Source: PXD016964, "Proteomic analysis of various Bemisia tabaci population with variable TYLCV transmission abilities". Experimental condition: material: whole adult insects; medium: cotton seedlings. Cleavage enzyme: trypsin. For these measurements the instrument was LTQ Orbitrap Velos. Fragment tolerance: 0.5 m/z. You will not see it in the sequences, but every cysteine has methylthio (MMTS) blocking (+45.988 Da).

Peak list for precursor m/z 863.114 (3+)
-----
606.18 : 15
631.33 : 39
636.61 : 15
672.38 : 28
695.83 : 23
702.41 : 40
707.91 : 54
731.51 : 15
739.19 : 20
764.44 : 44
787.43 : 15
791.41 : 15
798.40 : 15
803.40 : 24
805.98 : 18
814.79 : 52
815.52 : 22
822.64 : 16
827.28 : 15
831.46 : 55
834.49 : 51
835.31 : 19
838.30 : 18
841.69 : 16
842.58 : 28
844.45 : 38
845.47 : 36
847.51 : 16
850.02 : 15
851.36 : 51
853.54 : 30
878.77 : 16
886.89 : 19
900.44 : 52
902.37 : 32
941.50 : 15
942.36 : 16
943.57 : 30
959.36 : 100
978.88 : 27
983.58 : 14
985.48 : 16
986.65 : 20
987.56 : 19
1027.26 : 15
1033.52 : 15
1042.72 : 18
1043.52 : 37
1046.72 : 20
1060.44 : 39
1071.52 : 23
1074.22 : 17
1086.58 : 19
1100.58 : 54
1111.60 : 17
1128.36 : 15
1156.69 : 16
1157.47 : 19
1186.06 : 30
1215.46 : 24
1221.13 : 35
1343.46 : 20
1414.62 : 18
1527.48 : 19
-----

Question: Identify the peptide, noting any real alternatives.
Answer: VVDNPVYLSDLGAALTGAEANELQK (0.99)

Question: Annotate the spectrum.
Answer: b6-H2O = 606.18, y5 = 631.33, b13^2 = 672.38, y6 = 702.41, b14^2 = 707.91, b15^2 = 764.44, b7 = 787.43, b16-H2O^2 = 805.98, b16^2 = 814.79, y7 = 831.46, b17-H2O^2 = 834.49, y17^2 = 844.45, b18^2 = 878.77, b8 = 900.44, y8 = 902.37, y9-H2O = 941.50, y9-NH3 = 942.36, b19^2 = 943.57, y9 = 959.36, b20^2 = 978.88, y10 = 1060.44, b22^2 = 1100.58, b11 = 1215.46, b24^2 = 1221.13, b13 = 1343.46, b14 = 1414.62

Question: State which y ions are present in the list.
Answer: y5, y6, y7, y8, y9, y10 and y17.

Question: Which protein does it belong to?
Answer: Lon protease homolog, mitochondrial (BEMITA_LOCUS774, A0A9P0EYG1), residues 351 to 375.

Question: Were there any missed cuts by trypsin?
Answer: No site was missed.

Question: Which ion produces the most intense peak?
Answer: Identity of m/z 959.36: y9 - the last 9 residues (GAEANELQK), charge 1+.